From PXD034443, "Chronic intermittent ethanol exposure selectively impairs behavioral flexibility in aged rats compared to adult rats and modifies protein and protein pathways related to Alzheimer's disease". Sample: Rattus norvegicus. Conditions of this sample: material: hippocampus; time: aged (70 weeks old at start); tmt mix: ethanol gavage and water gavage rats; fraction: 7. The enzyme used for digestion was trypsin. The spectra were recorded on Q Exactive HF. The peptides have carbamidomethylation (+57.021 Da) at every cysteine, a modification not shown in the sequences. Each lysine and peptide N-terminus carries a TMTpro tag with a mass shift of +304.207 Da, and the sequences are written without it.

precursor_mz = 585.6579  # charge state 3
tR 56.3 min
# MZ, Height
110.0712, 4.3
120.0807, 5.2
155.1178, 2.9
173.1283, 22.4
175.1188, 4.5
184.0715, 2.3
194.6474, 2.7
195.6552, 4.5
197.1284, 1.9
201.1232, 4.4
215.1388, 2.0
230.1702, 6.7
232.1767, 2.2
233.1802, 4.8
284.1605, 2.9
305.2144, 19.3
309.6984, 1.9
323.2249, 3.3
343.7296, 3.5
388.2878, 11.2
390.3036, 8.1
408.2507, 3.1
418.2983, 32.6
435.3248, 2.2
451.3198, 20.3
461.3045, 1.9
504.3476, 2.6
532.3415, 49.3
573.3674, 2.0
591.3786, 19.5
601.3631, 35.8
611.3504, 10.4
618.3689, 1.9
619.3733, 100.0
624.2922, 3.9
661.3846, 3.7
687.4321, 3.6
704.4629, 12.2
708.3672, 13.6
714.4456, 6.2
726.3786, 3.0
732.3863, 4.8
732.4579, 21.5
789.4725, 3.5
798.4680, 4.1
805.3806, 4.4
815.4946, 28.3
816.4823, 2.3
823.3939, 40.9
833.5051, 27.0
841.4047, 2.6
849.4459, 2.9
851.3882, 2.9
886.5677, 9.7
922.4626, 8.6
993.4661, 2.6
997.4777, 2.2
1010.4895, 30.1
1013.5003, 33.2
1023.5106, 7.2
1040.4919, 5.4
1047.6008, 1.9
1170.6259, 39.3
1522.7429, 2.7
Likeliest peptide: INSITVDN(-17.03)CK
Confidence: probable
Close rivals: none in contention
Mods: ammonia loss on N8
Formula: C63[13C]14H129N15[15N]4O24S
Mass error: -0.6 ppm
Matched intensity: 68%
Backbone bonds with an ion: 9 of 9
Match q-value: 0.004
Organism: Rattus norvegicus
Measured neutral mass: 1753.952 Da
Ions assigned:
- 451.3198: y1
- 611.3504: y2
- 708.3672: y3
- 823.3939: y4
- 922.4626: y5
- 1023.5106: y6
- 418.2983: b1
- 532.3415: b2
- 619.3733: b3
- 732.4579: b4
- 833.5051: b5
- 1047.6008: b7
- 805.3806: y4-H2O
- 601.3631: b3-H2O
- 714.4456: b4-H2O
- 815.4946: b5-H2O
- 816.4823: b5-NH3
- 390.3036: a1
- 504.3476: a2
- 591.3786: a3
- 704.4629: a4
- 173.1283: internal SI-CO
- 197.1284: internal IT-H2O
- 201.1232: internal SI
- 215.1388: internal IT
- 305.2144: cleaved tag